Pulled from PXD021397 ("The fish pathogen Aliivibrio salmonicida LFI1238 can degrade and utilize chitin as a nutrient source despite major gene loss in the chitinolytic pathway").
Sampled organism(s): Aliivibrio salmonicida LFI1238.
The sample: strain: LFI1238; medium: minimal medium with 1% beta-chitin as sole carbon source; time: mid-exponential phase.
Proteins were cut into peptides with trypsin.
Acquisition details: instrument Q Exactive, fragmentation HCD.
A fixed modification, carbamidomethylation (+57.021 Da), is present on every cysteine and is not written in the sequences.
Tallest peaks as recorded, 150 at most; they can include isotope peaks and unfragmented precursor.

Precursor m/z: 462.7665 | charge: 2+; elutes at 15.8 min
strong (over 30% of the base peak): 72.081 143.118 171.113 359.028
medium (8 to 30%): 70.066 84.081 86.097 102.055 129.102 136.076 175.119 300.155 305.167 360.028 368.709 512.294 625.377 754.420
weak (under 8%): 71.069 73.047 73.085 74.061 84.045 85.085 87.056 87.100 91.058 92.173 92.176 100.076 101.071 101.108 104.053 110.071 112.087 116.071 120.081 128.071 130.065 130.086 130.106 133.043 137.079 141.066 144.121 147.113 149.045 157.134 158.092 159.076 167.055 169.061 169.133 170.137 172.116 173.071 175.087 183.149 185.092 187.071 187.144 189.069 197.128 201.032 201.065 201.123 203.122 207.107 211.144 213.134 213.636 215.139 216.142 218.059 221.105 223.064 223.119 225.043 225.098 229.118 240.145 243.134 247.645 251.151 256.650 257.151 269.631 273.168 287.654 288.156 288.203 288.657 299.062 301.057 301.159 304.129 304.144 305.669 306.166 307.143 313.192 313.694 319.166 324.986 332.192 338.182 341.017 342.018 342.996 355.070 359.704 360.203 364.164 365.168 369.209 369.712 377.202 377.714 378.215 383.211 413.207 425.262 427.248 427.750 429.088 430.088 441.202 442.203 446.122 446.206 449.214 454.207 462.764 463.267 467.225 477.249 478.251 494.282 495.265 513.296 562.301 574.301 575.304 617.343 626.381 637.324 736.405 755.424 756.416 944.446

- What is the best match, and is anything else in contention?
  AVELSHLR 99%

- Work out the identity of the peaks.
  y1 175.12 | y2 288.20 | y3 425.26 | y4 512.29 | y4²⁺ 256.65 | y5 625.38 | y5²⁺ 313.19 | y6 754.42 | y6²⁺ 377.71 | y7²⁺ 427.25 | b2 171.11 | b3 300.16 | b6 637.32 | b6²⁺ 319.17 | y1-NH3 158.09 | y4-H2O 494.28 | y4-NH3 495.27 | y4-H2O²⁺ 247.65 | y6-H2O 736.41 | y6-H2O²⁺ 368.71 | a2 143.12 | precursor²⁺ 462.76 | internal LS 201.12 | internal EL-CO 215.14 | internal SH 225.10 | internal VE 229.12 | internal EL 243.13 | internal HL 251.15 | internal LSH 338.18 | internal ELSH 467.23 | immonium V 72.08 | immonium E-H2O 84.05 | immonium L/I 86.10 | immonium E 102.06 | immonium H 110.07 | immonium R-NH3 112.09 | immonium V 13C 73.09 | immonium L/I 13C 87.10 | a2 13C 144.12 | b2 13C 172.12 | internal EL-CO 13C 216.14 | y4²⁺ 13C 257.15 | b3 13C 301.16 | y5²⁺ 13C 313.69 | y6-H2O²⁺ 13C 369.21 | y6-H2O²⁺ 13C2 369.71 | y6²⁺ 13C 378.22 | y7²⁺ 13C 427.75 | precursor²⁺ 13C 463.27 | y4 13C 513.30 | y5 13C 626.38 | y6 13C 755.42

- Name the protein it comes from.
  T-protein (tyrA, B6EGC4), residues 2 to 9.

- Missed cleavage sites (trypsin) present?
  No missed sites.

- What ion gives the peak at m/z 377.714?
  The annotation at m/z 377.714 is y6²⁺, which stands for the last 6 residues (ELSHLR), charge 2+.

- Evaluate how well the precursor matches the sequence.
  The calculated m/z equals 462.7667; accordingly, the error equals -0.5 ppm.